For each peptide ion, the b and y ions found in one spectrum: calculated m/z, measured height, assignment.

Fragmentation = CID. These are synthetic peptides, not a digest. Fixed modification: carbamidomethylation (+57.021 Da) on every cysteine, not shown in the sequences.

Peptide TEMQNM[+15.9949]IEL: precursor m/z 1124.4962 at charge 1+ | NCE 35
374.229 10 y3
490.197 20 b4
521.264 70 y4
604.240 60 b5
635.307 170 y5
751.275 240 b6
763.365 280 y6
864.359 729 b7
894.406 470 y7
993.402 999 b8

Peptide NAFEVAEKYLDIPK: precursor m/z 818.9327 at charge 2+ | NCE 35
244.166 190 y2
333.156 120 b3
357.250 420 y3
438.763 20 y7(2+)
445.224 50 b8(2+)
462.198 130 b4
472.277 80 y4
503.284 10 y8(2+)
526.756 40 b9(2+)
538.803 20 y9(2+)
561.267 120 b5
583.298 50 b10(2+)
585.361 120 y5
588.337 100 y10(2+)
632.304 100 b6
640.812 60 b11(2+)
652.858 100 y11(2+)
697.354 50 b12(2+)
726.393 549 y12(2+)
745.880 140 b13(2+)
748.424 370 y6
761.346 230 b7
876.519 260 y7
889.441 70 b8
1005.562 340 y8
1052.505 150 b9
1076.599 579 y9
1165.589 130 b10
1175.667 340 y10
1280.616 999 b11
1304.710 200 y11
1393.700 649 b12
1451.778 50 y12
1490.753 30 b13

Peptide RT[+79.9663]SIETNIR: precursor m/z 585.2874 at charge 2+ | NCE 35
175.119 120 y1
252.150 20 y4(2+)
269.623 20 b4(2+)
288.203 120 y2
316.672 20 y5(2+)
334.144 40 b5(2+)
338.122 500 b2
373.214 90 y6(2+)
384.668 10 b6(2+)
402.246 60 y3
416.730 40 y7(2+)
425.154 80 b3
441.689 80 b7(2+)
498.232 140 b8(2+)
503.294 619 y4
507.237 110 y8(2+)
538.238 300 b4
632.336 240 y5
667.281 310 b5
745.420 180 y6
832.452 999 y7
882.372 110 b7
995.456 180 b8
1013.466 40 y8

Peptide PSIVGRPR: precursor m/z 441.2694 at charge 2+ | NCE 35
175.119 300 y1
185.092 529 b2
243.151 60 y4(2+)
272.172 619 y2
292.685 200 y5(2+)
298.176 519 b3
305.687 30 b6(2+)
349.227 749 y6(2+)
354.214 50 b7(2+)
392.743 859 y7(2+)
397.245 729 b4
428.273 549 y3
454.266 260 b5
485.294 999 y4
584.363 979 y5
610.367 500 b6
697.447 250 y6
707.420 150 b7
784.479 250 y7

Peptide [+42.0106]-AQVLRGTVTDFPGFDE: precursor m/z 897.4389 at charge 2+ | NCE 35
341.182 10 b3
410.156 10 y3
454.266 10 b4
564.230 949 y5
610.367 100 b5
667.389 20 b6
692.865 40 b13(2+)
711.298 350 y6
766.399 200 b14(2+)
768.436 100 b7
823.912 30 b15(2+)
826.325 80 y7
840.915 20 y15(2+)
867.505 829 b8
927.373 579 y8
968.552 140 b9
1026.442 70 y9
1083.579 370 b10
1127.489 10 y10
1184.511 60 y11
1230.648 999 b11
1340.612 20 y12
1384.722 20 b13
1531.790 30 b14

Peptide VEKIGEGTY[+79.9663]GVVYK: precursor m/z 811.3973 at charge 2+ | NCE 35
310.176 130 y2
357.213 70 b3
409.245 140 y3
470.297 420 b4
508.313 10 y4
527.319 60 b5
529.234 20 b9(2+)
565.334 50 y5
576.752 20 y10(2+)
607.279 10 b11(2+)
633.294 30 y11(2+)
656.361 250 b6
656.813 70 b12(2+)
697.342 809 y12(2+)
713.383 20 b7
738.345 30 b13(2+)
761.863 290 y13(2+)
909.412 50 y7
966.433 569 y8
1057.460 40 b9
1095.476 60 y9
1114.482 20 b10
1152.497 999 y10
1213.550 160 b11
1265.581 430 y11
1312.618 310 b12
1393.676 20 y12
1475.682 100 b13

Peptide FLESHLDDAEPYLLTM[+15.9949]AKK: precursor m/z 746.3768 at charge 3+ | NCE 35
261.160 110 b2
346.245 70 y3
354.210 10 y6(2+)
390.202 30 b3
410.752 40 y7(2+)
477.234 20 b4
479.219 20 b8(2+)
492.283 30 y8(2+)
493.280 60 y4
514.738 20 b9(2+)
540.810 999 y9(2+)
579.259 70 b10(2+)
594.328 220 y5
605.331 30 y10(2+)
614.293 80 b5
627.786 110 b11(2+)
640.850 70 y11(2+)
698.363 100 y12(2+)
707.412 310 y6
709.317 140 b12(2+)
727.377 100 b6
755.877 20 y13(2+)
765.859 70 b13(2+)
812.419 200 y14(2+)
820.496 370 y7
822.401 70 b14(2+)
842.404 50 b7
872.925 40 b15(2+)
880.948 220 y15(2+)
924.464 320 y16(2+)
946.443 10 b16(2+)
957.431 220 b8
981.961 30 b17(2+)
983.559 120 y8
988.985 400 y17(2+)
1028.468 150 b9
1046.009 40 b18(2+)
1080.612 320 y9
1157.511 649 b10
1209.655 20 y10
1417.627 30 b12
1530.711 10 b13

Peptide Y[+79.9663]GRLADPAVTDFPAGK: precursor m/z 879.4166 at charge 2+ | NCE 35
372.224 100 y4
457.160 20 b3
512.237 10 b9(2+)
519.293 190 y5
570.244 30 b4
620.274 10 b11(2+)
634.320 30 y6
641.281 60 b5
729.391 10 y14(2+)
735.367 110 y7
742.334 10 b13(2+)
756.308 999 b6
806.364 20 b15(2+)
834.436 30 y8
853.360 10 b7
924.398 30 b8
1002.525 749 y10
1023.466 100 b9
1117.552 40 y11
1188.589 30 y12
1239.541 250 b11
1301.674 20 y13
1386.609 140 b12
1554.699 20 b14
1611.720 10 b15

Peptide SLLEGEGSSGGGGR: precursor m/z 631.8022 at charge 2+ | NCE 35
201.123 120 b2
289.162 30 y3
314.207 210 b3
317.649 10 y8(2+)
346.183 80 y4
382.170 20 y9(2+)
403.205 330 y5
410.681 20 y10(2+)
443.250 290 b4
475.202 70 y11(2+)
490.237 370 y6
500.271 80 b5
531.744 460 y12(2+)
577.269 240 y7
588.286 90 y13(2+)
686.336 90 b7
763.333 210 y9
773.368 130 b8
820.354 999 y10
860.400 90 b9
917.421 50 b10
949.397 500 y11
974.443 60 b11
1031.464 20 b12
1062.481 110 y12
1088.485 40 b13

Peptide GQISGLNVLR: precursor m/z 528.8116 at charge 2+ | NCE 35
175.119 50 y1
186.087 370 b2
288.203 160 y2
299.171 260 b3
386.203 140 b4
387.271 100 y3
436.272 220 y8(2+)
443.225 50 b5
500.301 20 y9(2+)
501.314 260 y4
556.309 80 b6
614.398 130 y5
670.352 30 b7
671.420 380 y6
758.452 999 y7
769.420 60 b8
871.536 490 y8
882.504 60 b9

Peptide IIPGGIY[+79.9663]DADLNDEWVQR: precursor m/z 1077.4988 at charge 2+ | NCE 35
402.246 10 y3
588.325 30 y4
717.368 30 y5
832.395 20 y6
915.888 20 y15(2+)
946.438 50 y7
964.415 999 y16(2+)
980.449 10 b9
1059.522 90 y8
1174.549 30 y9
1208.560 20 b11
1245.586 30 y10
1360.613 10 y11
1437.630 10 b13
1603.642 20 y12
1752.752 10 b15